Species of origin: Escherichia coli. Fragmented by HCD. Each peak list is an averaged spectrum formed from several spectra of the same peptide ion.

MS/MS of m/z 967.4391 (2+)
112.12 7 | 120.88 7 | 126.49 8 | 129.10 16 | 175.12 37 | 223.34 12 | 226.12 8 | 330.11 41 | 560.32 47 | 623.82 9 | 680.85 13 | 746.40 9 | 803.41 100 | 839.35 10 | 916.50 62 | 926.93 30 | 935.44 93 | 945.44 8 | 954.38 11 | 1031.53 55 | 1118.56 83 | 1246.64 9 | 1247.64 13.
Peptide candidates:
- Q[Gln->pyro-Glu]AM[Oxidation]EDNKSDIGWGSQIR (prob. 99%)
Chemical formula: C80H124N24O30S; Monoisotopic mass: 1932.8636 Da; Explained intensity: 86%; Protein's organism: Escherichia coli; Order not shown by the fragments: Q1-M3, E4-D5, G13-I16
Peak labels:
112.12 7 = ? | 120.88 7 = ? | 126.49 8 = ? | 129.10 16 = ? | 175.12 37 = y1 | 223.34 12 = ? | 226.12 8 = ? | 330.11 41 = b3 | 560.32 47 = y5 | 623.82 9 = y11++ | 680.85 13 = y12++ | 746.40 9 = y6 | 803.41 100 = y7 | 839.35 10 = b8-CH4SO | 916.50 62 = y8 | 926.93 30 = ? | 935.44 93 = p-CH4SO++ | 945.44 8 = ? | 954.38 11 = b9-CH4SO | 1031.53 55 = y9 | 1118.56 83 = y10 | 1246.64 9 = y11 | 1247.64 13 = y11 13C.